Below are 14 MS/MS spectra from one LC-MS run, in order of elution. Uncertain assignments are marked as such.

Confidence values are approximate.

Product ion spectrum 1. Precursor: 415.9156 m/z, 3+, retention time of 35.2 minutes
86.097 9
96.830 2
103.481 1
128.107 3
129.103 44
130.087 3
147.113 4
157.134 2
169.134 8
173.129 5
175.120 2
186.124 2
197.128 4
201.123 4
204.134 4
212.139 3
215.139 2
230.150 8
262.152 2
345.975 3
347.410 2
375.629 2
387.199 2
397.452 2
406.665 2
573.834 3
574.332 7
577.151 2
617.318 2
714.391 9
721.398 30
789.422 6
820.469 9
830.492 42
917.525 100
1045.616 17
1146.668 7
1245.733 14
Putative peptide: VTKPVFVRN[Deamidated]GK, 0.98
Annotation: 129.10 is y1-H2O, 130.09 is y1-NH3, 147.11 is y1, 169.13 is internal PV-CO, 173.13 is a2, 186.12 is y2-H2O, 197.13 is internal PV, 201.12 is b2, 204.13 is y2, 212.14 is internal TK-H2O, 230.15 is internal TK, 573.83 is y10++, 574.33 is y5, 714.39 is internal PVFVRN[Deamidated], 721.40 is y6, 820.47 is y7, 917.53 is y8, 1045.62 is y9, 1146.67 is y10, 1245.73 is precursor

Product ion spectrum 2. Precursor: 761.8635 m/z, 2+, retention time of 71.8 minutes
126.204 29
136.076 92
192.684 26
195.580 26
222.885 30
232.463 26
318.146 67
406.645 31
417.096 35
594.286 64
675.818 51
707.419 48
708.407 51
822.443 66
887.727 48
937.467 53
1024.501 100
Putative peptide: ATYYSN[Deamidated]DFRSGLK, 0.99
Annotation: 136.08 is imm(Y), 318.15 is b3-H2O, 594.29 is y10++, 675.82 is y11++, 707.42 is y6, 822.44 is y7, 937.47 is y8, 1024.50 is y9

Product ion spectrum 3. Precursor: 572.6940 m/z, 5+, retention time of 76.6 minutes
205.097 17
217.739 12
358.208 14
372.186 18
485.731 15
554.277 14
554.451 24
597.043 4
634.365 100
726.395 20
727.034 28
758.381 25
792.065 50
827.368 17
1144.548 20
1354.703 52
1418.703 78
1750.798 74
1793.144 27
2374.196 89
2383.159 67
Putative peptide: SVGQIPVYYSHLN[Deamidated]TGRPYNPEKPNK, 0.30; else SVGQIPVYYSHLNTGRPYN[Deamidated]PEKPNK, 0.30; else another sequence or form, 0.40
Annotation, taking the likeliest candidate: 358.21 is y3, 372.19 is b4, 727.03 is y18+++, 758.38 is y13++, 792.07 is b21+++

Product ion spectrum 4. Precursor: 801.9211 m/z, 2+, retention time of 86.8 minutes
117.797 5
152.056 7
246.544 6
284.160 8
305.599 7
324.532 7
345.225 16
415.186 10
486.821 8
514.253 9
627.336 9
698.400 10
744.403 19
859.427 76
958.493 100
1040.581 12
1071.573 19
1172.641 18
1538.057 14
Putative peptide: VTTETIVN[Deamidated]GINDGLR, 0.90
Annotation: 284.16 is b3-H2O, 345.23 is y3, 514.25 is b5-H2O, 627.34 is b6-H2O, 744.40 is b7, 859.43 is b8, 958.49 is y9, 1071.57 is y10, 1172.64 is y11

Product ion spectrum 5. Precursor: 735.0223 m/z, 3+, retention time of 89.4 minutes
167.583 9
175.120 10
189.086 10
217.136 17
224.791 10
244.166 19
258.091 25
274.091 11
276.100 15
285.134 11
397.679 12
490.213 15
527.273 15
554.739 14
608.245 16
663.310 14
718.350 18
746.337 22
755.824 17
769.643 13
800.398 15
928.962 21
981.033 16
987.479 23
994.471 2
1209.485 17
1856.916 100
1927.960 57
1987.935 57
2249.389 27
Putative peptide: GSMASVAFHLNTQLNN[Deamidated]GESPK, 0.75; else GSMASVAFHLNTQLN[Deamidated]NGESPK, 0.15
Too few site-determining ions to place the modification firmly.
Annotation, taking the likeliest candidate: 244.17 is y2, 258.09 is b3-H2O, 276.10 is b3, 285.13 is internal FH, 718.35 is y13-NH3++, 746.34 is y7, 800.40 is y14++, 928.96 is y17++, 987.48 is y9, 1856.92 is y17, 1927.96 is y18

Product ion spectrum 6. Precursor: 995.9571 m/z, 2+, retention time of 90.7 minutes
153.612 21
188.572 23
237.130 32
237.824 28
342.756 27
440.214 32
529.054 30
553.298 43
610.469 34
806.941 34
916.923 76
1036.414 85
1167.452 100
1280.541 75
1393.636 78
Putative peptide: SAPDVQLLMNDSQN[Deamidated]DQSK, 0.35; else SAPDVQLLMN[Deamidated]DSQNDQSK, 0.35; else SAPDVQLLMNDSQ[Deamidated]NDQSK, 0.05; else SAPDVQLLMNDSQNDQ[Deamidated]SK, 0.05; else another sequence or form, 0.20
Too few site-determining ions to place the modification firmly.
Annotation, taking the likeliest candidate: 440.21 is internal PDVQ, 553.30 is internal PDVQL, 916.92 is y16++, 1036.41 is y9, 1167.45 is y10, 1280.54 is y11, 1393.64 is y12

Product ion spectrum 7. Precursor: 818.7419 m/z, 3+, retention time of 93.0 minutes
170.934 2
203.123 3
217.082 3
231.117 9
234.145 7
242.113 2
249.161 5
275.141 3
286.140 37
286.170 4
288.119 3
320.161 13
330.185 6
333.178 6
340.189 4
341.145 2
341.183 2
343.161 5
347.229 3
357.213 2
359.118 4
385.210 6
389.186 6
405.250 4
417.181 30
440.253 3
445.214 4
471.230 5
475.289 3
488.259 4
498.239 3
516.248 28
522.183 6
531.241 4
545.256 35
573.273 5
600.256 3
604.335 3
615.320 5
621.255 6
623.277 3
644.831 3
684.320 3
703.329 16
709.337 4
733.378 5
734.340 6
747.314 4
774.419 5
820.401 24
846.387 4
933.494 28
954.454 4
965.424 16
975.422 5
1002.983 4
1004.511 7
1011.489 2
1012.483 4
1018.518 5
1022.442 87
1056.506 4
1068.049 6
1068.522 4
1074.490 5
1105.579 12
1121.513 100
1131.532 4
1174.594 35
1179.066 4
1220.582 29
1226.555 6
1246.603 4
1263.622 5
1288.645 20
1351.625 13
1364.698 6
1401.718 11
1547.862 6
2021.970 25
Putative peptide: VGYIN[Deamidated]DQYVLNPTQDELKESK, 0.55; else VGYINDQ[Deamidated]YVLNPTQDELKESK, 0.25; else another sequence or form, 0.20
Too few site-determining ions to place the modification firmly.
Annotation, taking the likeliest candidate: 234.15 is y2, 320.16 is b3, 531.24 is b5-NH3, 644.83 is y11++, 1002.98 is y17-NH3++, 1011.49 is y17++, 1068.05 is y18++, 1174.59 is y10, 1288.65 is y11, 1401.72 is y12, 2021.97 is y17

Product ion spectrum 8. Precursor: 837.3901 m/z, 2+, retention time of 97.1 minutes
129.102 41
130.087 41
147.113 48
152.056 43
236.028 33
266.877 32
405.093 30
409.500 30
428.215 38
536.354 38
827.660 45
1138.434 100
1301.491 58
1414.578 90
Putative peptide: [Carbamyl]-SDYEDRVDDYIIK, 0.30; else another sequence or form, 0.70
Annotation: 129.10 is y1-H2O, 130.09 is y1-NH3, 147.11 is y1, 1138.43 is b9, 1301.49 is b10, 1414.58 is b11

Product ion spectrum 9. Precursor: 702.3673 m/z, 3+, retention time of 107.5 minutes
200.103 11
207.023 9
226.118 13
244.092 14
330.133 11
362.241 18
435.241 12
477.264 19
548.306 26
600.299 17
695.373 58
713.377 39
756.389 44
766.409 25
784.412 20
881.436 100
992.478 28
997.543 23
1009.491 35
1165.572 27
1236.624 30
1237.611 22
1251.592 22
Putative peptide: [Carbamyl]-LDKDQLIAGVQDAFADKSK, 0.70; else another sequence or form, 0.30
Annotation: 244.09 is internal DQ, 362.24 is y3, 435.24 is b7++, 477.26 is y4, 548.31 is y5, 695.37 is y6, 756.39 is b6, 766.41 is y7, 881.44 is y8, 992.48 is y9-NH3, 997.54 is b9, 1009.49 is y9, 1165.57 is y11, 1236.62 is y12

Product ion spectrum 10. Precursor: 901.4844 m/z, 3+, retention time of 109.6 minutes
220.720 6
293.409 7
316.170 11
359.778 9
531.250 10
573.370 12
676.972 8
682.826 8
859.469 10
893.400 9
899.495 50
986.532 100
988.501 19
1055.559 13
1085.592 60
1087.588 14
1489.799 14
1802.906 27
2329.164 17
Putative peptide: AIMVNGRVVN[Deamidated]IASYQVSPNDVVSIR, 0.70; else AIMVN[Deamidated]GRVVNIASYQVSPNDVVSIR, 0.15; else another sequence or form, 0.15
Too few site-determining ions to place the modification firmly.
Annotation, taking the likeliest candidate: 316.17 is b3, 573.37 is y5, 899.50 is y8, 986.53 is y9, 1055.56 is b10, 1085.59 is y10, 1087.59 is y20++, 1489.80 is b14

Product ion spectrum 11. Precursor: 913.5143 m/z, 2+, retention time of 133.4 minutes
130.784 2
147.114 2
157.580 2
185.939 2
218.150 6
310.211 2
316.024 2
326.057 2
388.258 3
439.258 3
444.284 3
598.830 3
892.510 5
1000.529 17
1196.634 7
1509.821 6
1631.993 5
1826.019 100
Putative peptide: [Carbamyl]-ISNIREMLPVLEAVAK, 0.30; else another sequence or form, 0.70
Annotation: 147.11 is y1, 218.15 is y2, 388.26 is y4, 439.26 is internal PVLE, 598.83 is b10++, 1000.53 is b8, 1509.82 is b13, 1826.02 is precursor

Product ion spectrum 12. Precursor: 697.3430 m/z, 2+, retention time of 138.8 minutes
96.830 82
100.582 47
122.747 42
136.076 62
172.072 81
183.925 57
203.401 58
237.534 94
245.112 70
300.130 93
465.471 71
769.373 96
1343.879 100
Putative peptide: none found

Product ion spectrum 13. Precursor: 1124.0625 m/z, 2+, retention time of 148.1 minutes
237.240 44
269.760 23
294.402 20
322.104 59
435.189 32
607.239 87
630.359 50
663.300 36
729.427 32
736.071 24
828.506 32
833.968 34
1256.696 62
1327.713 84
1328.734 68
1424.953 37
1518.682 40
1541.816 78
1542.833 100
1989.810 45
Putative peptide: [Carbamyl]-DYLDGVDVAEGELVVLENVR, 0.35; else another sequence or form, 0.65
Annotation: 322.10 is b2, 435.19 is b3, 607.24 is b5, 630.36 is y5, 729.43 is y6, 828.51 is y7, 1256.70 is y11, 1327.71 is y12, 1518.68 is b14, 1541.82 is y14, 1542.83 is y14 M+1

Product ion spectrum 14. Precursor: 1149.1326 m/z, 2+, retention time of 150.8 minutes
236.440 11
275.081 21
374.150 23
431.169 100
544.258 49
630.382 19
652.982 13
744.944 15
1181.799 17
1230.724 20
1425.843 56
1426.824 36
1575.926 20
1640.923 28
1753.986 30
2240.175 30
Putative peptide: [Carbamyl]-AC[Carbamidomethyl]VGIITNPVNTTVAIAAEVLK, 0.40; else another sequence or form, 0.60
Annotation: 275.08 is b2, 374.15 is b3, 431.17 is b4, 544.26 is b5, 630.38 is y6, 1425.84 is y14, 1640.92 is y16, 1753.99 is y17

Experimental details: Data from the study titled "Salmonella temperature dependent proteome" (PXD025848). The sample analysed here came from Salmonella enterica subsp. enterica serovar Typhimurium str. 14028S. Late-log cells lysed in 9.3 M urea; DTT reduction, iodoacetamide alkylation, LysC/trypsin digestion; nano-LC on PepMap C18 (50 cm, 180 min gradient) with Q Exactive Plus, data-dependent MS/MS, label-free quantification. Experimental condition: strain: 14028s (NCTC 12023); genotype: wild type; material: whole cell lysate; treatment: growth temperature 20 °C; medium: LB medium. Cleavage enzyme: trypsin.